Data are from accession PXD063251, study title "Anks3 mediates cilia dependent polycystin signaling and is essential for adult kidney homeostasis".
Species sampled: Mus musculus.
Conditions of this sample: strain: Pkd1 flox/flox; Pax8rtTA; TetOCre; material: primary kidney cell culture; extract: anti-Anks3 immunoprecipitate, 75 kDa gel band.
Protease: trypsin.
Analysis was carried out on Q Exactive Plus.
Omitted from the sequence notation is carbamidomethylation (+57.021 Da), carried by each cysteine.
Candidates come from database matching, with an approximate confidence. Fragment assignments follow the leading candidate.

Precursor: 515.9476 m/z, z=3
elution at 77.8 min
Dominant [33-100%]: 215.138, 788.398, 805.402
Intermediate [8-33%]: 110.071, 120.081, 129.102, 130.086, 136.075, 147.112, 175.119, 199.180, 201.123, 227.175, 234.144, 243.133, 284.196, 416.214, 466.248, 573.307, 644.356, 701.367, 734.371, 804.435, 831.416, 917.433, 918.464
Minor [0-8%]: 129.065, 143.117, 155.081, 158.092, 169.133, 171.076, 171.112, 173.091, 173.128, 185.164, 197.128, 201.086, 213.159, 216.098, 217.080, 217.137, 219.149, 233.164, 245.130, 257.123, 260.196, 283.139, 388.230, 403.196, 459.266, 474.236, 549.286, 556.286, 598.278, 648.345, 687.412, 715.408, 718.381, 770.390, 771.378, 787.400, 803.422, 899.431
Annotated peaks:
147.112	y1
234.144	y2
549.286	y5
734.371	y7
831.416	y8
416.214	y8(2+)
715.408	b7
129.102	y1-18
130.086	y1-17
687.412	a7
120.081	Imm-F
Peptide call: KLPTFGAPGQSLDSK [likely]
Measured neutral mass: 1544.821 Da